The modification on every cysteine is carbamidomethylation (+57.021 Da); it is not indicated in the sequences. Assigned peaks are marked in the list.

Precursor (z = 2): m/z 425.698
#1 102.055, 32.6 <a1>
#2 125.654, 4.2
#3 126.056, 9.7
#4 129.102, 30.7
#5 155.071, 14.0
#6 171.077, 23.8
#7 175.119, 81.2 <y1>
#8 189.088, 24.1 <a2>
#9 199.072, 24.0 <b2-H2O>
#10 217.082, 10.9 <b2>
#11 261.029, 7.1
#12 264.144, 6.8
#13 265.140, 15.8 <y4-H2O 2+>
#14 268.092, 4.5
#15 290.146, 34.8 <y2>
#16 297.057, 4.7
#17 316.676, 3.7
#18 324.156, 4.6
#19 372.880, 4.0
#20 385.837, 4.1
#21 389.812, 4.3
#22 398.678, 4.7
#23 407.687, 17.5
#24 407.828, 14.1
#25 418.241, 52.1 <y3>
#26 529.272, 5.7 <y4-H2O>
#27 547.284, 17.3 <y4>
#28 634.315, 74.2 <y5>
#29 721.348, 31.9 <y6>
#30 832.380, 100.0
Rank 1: ESSEKDR - 99%
Elemental formula: C32H55N11O16
Calculated mass: 849.3828 Da
Explained intensity: 61%
Protein match: RNA-binding protein with serine-rich domain 1 (RNPS1, Q15287)
Protein's organism: Homo sapiens
Measured neutral mass: 849.381 Da
Residues whose order the peaks leave open: none

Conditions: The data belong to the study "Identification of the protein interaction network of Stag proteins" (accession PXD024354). This sample is of Homo sapiens origin. Recorded for this sample: strain: HCT116 RAD21-mAID-mClover OsTIR1; material: chromatin-bound protein immunoprecipitate. Cleavage enzyme: trypsin. Data were collected on Q Exactive. Fragments with a clear isotope pattern were recalculated as singly charged ions.